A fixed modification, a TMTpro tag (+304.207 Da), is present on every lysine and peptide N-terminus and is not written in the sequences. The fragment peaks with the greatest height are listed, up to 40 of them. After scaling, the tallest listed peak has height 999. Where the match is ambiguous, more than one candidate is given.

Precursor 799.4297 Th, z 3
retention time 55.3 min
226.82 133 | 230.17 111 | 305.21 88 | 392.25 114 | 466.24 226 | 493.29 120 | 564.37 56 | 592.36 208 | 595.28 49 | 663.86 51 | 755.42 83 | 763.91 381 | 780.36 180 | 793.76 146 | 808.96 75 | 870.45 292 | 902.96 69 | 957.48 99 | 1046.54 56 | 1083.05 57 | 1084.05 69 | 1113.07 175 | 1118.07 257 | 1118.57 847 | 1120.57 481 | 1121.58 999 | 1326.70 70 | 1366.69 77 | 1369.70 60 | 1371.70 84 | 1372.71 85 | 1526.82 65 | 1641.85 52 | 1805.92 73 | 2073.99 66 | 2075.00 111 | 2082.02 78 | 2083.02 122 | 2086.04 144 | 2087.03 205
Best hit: STVYDSINKGQEGSFR (confident, 99%)
Modifications: only the fixed ones | Calculated monoisotopic mass: 2395.2629 Da | Precursor mass error: +1.8 ppm | Intensity explained: 36% | Species: Bdellovibrio bacteriovorus | Neutral mass: 2395.267 Da | Stretches of unproven order: N8-K9, G10-Q11, G13-R16
Assigned peaks:
m/z 305.21: whole tag
m/z 392.25: b1
m/z 466.24: y4
m/z 493.29: b2
m/z 564.37: a3
m/z 592.36: b3
m/z 595.28: y5
m/z 663.86: y9++
m/z 755.42: b4
m/z 763.91: y11++
m/z 780.36: y7
m/z 793.76: parent-NH3+++
m/z 808.96: b9++
m/z 870.45: b5
m/z 902.96: y13++
m/z 957.48: b6
m/z 1326.70: y9
m/z 1526.82: y11
m/z 1641.85: y12

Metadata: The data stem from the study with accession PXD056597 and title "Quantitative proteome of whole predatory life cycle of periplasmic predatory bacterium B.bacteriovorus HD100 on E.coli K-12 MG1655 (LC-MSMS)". Organism of origin: Bdellovibrio bacteriovorus HD100. Protease used: trypsin. What were the spectra measured on? Orbitrap Fusion Lumos.